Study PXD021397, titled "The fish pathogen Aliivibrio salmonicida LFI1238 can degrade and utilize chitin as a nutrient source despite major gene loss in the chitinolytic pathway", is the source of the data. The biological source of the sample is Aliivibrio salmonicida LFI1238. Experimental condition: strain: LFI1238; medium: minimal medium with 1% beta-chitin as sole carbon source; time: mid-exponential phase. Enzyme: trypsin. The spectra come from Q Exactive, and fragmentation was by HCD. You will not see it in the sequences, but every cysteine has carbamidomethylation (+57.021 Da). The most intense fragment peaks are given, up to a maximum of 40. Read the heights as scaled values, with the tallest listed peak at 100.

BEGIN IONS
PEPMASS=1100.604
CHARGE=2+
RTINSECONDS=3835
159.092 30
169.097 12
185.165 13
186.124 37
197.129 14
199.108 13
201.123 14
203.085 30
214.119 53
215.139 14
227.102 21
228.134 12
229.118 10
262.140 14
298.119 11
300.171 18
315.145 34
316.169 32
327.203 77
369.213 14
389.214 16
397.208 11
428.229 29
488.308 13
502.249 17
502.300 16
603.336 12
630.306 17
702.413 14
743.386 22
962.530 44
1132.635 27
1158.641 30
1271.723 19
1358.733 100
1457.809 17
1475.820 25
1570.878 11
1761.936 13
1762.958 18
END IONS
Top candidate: AMLWQIVPEGLPYSIINQK
Confidence in the match: strong, 90%
Other candidates: none
PTMs: none
Formula: C103H162N24O27S
Explained intensity: 59%
Cleavages seen: 11 of 18
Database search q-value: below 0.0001
Protein match: DNA-directed RNA polymerase subunit beta' (rpoC, B6ENR2)
Species: Aliivibrio salmonicida
Order not shown by the fragments: A1-M2, P8-E9, G10-L11, P12-Y13, S14-I15, N17-K19
What each peak is: 389.21 y3 +NQK | 502.30 y4 +I | 702.41 y6 +SI | 962.53 y8 +PY | 1132.64 y10 +GL | 1358.73 y12 +PE | 1457.81 y13 +V | 1570.88 y14 +I | 203.09 b2 +AM | 316.17 b3 +L | 502.25 b4 +W | 630.31 b5 +Q | 743.39 b6 +I | 197.13 internal-VP | 199.11 internal-PE-CO | 201.12 internal-SI | 227.10 internal-PE | 228.13 internal-IN | 300.17 internal-LW | 315.15 internal-WQ | 397.21 internal-PEGL | 428.23 internal-LWQ | 159.09 Imm-W